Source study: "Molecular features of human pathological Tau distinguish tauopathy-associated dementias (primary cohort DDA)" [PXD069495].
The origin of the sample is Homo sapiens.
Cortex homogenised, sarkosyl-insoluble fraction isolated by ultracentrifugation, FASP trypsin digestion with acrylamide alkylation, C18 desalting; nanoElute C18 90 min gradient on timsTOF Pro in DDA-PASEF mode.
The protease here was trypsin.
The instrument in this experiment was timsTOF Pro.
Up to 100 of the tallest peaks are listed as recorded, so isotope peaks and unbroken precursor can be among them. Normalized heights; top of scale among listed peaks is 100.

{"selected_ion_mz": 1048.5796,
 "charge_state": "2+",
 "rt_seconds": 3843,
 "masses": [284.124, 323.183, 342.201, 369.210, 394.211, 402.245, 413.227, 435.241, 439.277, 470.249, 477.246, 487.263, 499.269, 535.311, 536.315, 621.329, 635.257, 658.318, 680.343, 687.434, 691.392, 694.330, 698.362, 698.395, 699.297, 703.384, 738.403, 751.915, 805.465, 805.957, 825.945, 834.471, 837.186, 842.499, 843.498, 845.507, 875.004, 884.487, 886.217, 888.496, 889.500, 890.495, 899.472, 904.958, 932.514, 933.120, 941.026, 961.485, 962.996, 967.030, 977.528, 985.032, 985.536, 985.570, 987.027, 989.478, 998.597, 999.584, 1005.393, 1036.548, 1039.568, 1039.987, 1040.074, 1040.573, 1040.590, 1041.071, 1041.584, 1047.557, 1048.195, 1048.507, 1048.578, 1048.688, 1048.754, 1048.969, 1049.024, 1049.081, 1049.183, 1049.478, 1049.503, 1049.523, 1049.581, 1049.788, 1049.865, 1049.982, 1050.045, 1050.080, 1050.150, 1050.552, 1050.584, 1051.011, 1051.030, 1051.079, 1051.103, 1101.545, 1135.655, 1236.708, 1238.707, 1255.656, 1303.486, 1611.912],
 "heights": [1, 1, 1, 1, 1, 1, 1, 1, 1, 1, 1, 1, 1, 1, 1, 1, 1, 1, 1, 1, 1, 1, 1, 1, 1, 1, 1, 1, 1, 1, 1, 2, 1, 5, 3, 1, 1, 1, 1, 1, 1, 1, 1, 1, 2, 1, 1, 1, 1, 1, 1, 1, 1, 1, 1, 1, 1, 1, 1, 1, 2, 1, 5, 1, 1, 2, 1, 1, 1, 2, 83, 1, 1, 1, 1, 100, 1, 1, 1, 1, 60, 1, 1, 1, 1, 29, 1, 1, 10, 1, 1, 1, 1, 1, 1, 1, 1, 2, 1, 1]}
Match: AGSITGPLYTHRPPITISSK (confidence 99%)
Mods: none; Elemental formula: C94H154N26O28; Bonds covered: 9 of 19; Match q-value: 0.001; Peptide ends: one end was not made by the enzyme
Peak identities: y5 at 535.311, y8 at 842.499, y9 at 998.597, y10 at 1135.655, y11 at 1236.708, y14++ at 805.465, y16++ at 884.487, y17++ at 941.026, b10 at 961.485, b17++ at 888.496, y12-H2O++ at 691.392, y17-NH3++ at 932.514, b19-NH3++ at 967.030, precursor-H2O++ at 1039.568, precursor-NH3++ at 1040.074, precursor++ at 1048.578, int(ITGP) at 369.210, y8 isotope at 843.498, precursor-NH3++ isotope at 1040.573, precursor-NH3++ 2nd isotope at 1041.071